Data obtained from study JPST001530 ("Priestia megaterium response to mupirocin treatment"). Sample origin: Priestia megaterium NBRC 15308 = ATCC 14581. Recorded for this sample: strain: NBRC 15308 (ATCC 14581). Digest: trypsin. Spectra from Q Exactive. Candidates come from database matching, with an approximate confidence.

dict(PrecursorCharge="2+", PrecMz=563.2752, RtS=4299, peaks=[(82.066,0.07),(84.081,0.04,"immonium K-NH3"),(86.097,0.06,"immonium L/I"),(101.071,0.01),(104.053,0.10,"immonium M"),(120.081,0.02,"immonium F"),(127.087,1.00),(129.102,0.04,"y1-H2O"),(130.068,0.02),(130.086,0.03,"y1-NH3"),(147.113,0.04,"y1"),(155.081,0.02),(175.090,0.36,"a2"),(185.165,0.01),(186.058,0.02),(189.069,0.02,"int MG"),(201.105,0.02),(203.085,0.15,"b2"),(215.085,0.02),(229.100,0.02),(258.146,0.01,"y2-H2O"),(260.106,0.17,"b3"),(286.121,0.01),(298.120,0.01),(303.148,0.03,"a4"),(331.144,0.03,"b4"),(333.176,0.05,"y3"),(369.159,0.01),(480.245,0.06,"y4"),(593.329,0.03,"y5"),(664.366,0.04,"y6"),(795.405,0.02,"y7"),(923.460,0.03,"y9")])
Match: AMGAMALFGEK
Match confidence: very strong
Molecular formula: C49H80N12O14S2
Monoisotopic mass: 1124.5358 Da
Explained intensity: 51%
Bonds covered: 8 of 10
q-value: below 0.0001
Protein: Alanine--tRNA ligase (alaS, A0A0B6ATM3)
Taxon: Priestia megaterium
Order not fixed by the main ion series: A1-M2, G9-E10